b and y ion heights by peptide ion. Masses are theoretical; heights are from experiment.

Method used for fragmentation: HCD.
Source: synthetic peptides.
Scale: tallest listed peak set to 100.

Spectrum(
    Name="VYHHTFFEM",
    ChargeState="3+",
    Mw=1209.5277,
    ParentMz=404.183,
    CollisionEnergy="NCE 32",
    mz_array=np.array([150.058, 319.656, 400.198, 537.257, 638.305, 785.373]),
    intensity_array=np.array([100, 16, 24, 17, 30, 37]),
    assignment=["y1", "b5²⁺", "b3", "b4", "b5", "b6"]
)

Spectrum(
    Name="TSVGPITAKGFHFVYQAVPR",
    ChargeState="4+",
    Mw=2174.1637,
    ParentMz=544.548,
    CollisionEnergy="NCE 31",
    mz_array=np.array([175.119, 189.087, 272.172, 345.177, 371.240, 442.277, 448.575, 483.598, 490.272, 558.801, 570.336, 598.825, 602.318, 611.005, 630.012, 632.335, 635.340, 660.846, 663.035, 672.359, 692.046, 724.893, 733.399, 760.412, 810.936, 832.468, 867.478, 916.004, 944.515, 979.536]),
    intensity_array=np.array([17, 43, 20, 4, 10, 31, 5, 4, 6, 8, 33, 7, 5, 37, 100, 6, 5, 13, 29, 11, 15, 22, 62, 28, 33, 27, 12, 6, 17, 12]),
    assignment=["y1", "b2", "y2", "b4", "y3", "y4", "b13³⁺", "y12³⁺", "y8²⁺", "y9²⁺", "y5", "b12²⁺", "b17³⁺", "y16³⁺", "y17³⁺", "y10²⁺", "b18³⁺", "y11²⁺", "y18³⁺", "b13²⁺", "y19³⁺", "y12²⁺", "y6", "y13²⁺", "y14²⁺", "y7", "y15²⁺", "y16²⁺", "y17²⁺", "y8"]
)

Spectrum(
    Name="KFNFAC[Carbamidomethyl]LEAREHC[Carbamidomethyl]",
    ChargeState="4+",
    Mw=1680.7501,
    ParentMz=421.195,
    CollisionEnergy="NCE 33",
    mz_array=np.array([179.048, 201.089, 276.171, 304.663, 316.107, 336.648, 358.820, 390.214, 401.169, 445.150, 457.711, 537.282, 537.726, 573.245, 601.251, 672.288, 768.350, 801.331, 914.415]),
    intensity_array=np.array([100, 1, 7, 2, 22, 19, 5, 68, 28, 4, 71, 71, 96, 11, 10, 38, 1, 62, 16]),
    assignment=["y1", "y4³⁺", "b2", "b5²⁺", "y2", "y5²⁺", "y8³⁺", "b3", "y6²⁺", "y3", "y7²⁺", "b4", "y8²⁺", "y9²⁺", "y4", "y5", "b6", "y6", "y7"]
)

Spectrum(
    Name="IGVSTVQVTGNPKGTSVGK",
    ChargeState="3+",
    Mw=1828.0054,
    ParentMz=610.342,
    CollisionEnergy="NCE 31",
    mz_array=np.array([147.113, 171.113, 204.134, 270.181, 303.203, 357.213, 387.229, 390.235, 458.261, 523.285, 548.304, 572.820, 636.849, 686.383, 720.396, 736.907, 773.452, 780.423, 813.446, 829.957, 858.468, 887.495, 944.516, 1045.564, 1144.632, 1272.691]),
    intensity_array=np.array([35, 51, 25, 21, 5, 6, 6, 7, 5, 26, 18, 29, 58, 54, 14, 45, 29, 100, 20, 17, 56, 11, 30, 52, 24, 12]),
    assignment=["y1", "b2", "y2", "b3", "y3", "b4", "y8²⁺", "y4", "b5", "y11²⁺", "y6", "y12²⁺", "y13²⁺", "y14²⁺", "b15²⁺", "y15²⁺", "y8", "y16²⁺", "b17²⁺", "y17²⁺", "y18²⁺", "y9", "y10", "y11", "y12", "y13"]
)

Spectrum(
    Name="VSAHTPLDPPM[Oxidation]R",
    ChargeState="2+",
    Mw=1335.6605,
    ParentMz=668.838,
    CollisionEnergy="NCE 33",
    mz_array=np.array([175.119, 187.108, 258.145, 395.204, 419.207, 421.215, 496.251, 508.264, 516.260, 540.269, 575.787, 619.303, 631.287, 706.388, 821.415, 841.424, 942.471, 1015.521, 1079.530]),
    intensity_array=np.array([4, 1, 1, 15, 1, 1, 34, 1, 100, 3, 1, 1, 1, 1, 21, 20, 5, 1, 1]),
    assignment=["y1", "b2", "b3", "b4", "y3", "y7²⁺", "b5", "b10²⁺", "y4", "y9²⁺", "y10²⁺", "y11²⁺", "y5", "b7", "b8", "y7", "y8", "b10", "y9"]
)

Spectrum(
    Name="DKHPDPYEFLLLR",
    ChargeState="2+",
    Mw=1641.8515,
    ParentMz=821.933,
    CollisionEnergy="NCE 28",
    mz_array=np.array([175.119, 244.129, 288.203, 381.188, 478.241, 525.803, 593.268, 621.793, 631.843, 661.440, 678.335, 700.372, 764.420, 982.427, 1050.598, 1129.495, 1165.625, 1242.579, 1262.678, 1399.737, 1468.747]),
    intensity_array=np.array([4, 10, 1, 33, 2, 2, 16, 1, 6, 3, 1, 62, 17, 1, 42, 1, 7, 1, 100, 2, 1]),
    assignment=["y1", "b2", "y2", "b3", "b4", "y8²⁺", "b5", "b10²⁺", "y10²⁺", "y5", "b11²⁺", "y11²⁺", "y12²⁺", "b8", "y8", "b9", "y9", "b10", "y10", "y11", "b12"]
)

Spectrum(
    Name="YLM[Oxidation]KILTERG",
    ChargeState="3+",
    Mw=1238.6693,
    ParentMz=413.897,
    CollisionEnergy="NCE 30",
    mz_array=np.array([231.619, 232.140, 276.646, 277.155, 288.161, 333.188, 361.183, 408.751, 424.190, 462.231, 482.268, 538.810, 552.285, 575.315, 665.369, 688.399, 816.494, 963.529]),
    intensity_array=np.array([1, 10, 1, 13, 1, 1, 18, 16, 10, 98, 42, 28, 5, 100, 7, 57, 34, 1]),
    assignment=["y4²⁺", "y2", "b4²⁺", "b2", "y5²⁺", "b5²⁺", "y3", "y7²⁺", "b3", "y4", "y8²⁺", "y9²⁺", "b4", "y5", "b5", "y6", "y7", "y8"]
)